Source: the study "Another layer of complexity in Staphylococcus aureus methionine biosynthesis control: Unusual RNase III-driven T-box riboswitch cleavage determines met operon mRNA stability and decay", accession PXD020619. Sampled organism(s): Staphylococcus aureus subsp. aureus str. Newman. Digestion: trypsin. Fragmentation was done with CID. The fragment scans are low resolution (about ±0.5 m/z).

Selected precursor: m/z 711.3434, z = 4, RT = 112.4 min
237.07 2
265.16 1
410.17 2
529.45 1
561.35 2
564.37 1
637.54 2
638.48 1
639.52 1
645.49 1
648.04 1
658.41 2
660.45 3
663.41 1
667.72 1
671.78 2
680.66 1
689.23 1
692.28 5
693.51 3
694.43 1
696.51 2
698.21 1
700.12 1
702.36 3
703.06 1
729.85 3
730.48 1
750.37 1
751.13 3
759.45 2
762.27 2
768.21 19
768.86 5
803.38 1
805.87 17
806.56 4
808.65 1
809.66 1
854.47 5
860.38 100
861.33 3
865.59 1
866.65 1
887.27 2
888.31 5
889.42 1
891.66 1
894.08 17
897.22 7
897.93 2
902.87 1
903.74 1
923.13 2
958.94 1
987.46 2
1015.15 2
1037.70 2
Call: YTYIDITKDNDNLTDHDLQFIER
Conf.: near certain, 99%
PTMs: none | Calculated mass: 2841.3457 Da | Intensity explained: 57% | Backbone bonds with an ion: 8 of 22 | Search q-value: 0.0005 | From protein: Disulfide oxidoreductase (NWMN_0808, A0A0H3KBR1) | Residues: 51-73
Peaks accounted for:
637.54	y_10(2+)
692.28	y_5
729.85	y_18(3+)
751.13	y_12(2+)
768.21	y_19(3+)
805.87	y_20(3+)
860.38	y_21(3+)
987.46	y_16(2+)